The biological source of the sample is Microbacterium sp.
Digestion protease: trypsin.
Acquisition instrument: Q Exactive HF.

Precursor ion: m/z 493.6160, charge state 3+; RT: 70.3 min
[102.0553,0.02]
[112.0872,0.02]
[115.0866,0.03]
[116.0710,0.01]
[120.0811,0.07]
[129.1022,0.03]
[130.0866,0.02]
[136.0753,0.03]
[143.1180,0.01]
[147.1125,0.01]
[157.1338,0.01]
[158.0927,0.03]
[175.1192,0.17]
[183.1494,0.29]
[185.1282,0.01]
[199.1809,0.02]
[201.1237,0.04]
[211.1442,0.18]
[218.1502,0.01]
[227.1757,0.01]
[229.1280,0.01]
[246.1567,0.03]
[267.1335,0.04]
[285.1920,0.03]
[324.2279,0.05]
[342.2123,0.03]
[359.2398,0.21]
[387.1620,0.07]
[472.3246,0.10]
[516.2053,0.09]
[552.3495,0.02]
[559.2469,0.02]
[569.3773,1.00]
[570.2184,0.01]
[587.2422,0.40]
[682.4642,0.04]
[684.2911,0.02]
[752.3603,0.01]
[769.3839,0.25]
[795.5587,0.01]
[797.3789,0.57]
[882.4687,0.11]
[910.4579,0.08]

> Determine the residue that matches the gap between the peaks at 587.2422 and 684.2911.
The spacing of 97.0489 matches proline (P), whose residue mass is 97.0528.

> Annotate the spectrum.
175.1192 is y1+ +R, 246.1567 is y2+ +A, 359.2398 is y3+ +L, 472.3246 is y4+ +I, 569.3773 is y5+ +P, 285.1920 is y5++, 682.4642 is y6+ +I, 387.1620 is b3+ +RDD, 516.2053 is b4+ +E, 587.2422 is b5+ +A, 684.2911 is b6+ +P, 797.3789 is b7+ +L, 910.4579 is b8+ +I, 158.0927 is y1-NH3+, 229.1280 is y2-NH3+, 342.2123 is y3-NH3+, 552.3495 is y5-NH3+, 570.2184 is b5-NH3+, 559.2469 is a5+, 769.3839 is a7+, 882.4687 is a8+, 157.1338 is int(LA-CO), 183.1494 is int(PL-CO), 185.1282 is int(LA), 199.1809 is int(LI-CO), 211.1442 is int(PL), 227.1757 is int(LI), 324.2279 is int(PLI), 102.0553 is imm E, 112.0872 is imm R-NH3

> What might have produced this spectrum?
RDDEAPLIPILAR
Match probability: 99%

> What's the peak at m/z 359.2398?
The peak at m/z 359.2398 is assigned to y3+, which represents the last 3 residues (LAR), charge 1+.

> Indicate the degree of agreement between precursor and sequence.
By calculation the m/z is 493.6157, which means an error of +0.6 ppm.

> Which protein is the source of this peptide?
DEAD/DEAH box helicase (NMQ05_10520, A0ACD4B272, Microbacterium maritypicum), residues 17 to 29; the same sequence is also encoded elsewhere (other genes: 1).

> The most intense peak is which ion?
The peak at m/z 569.3773 belongs to y5+, i.e. the last 5 residues (PILAR), charge 1+.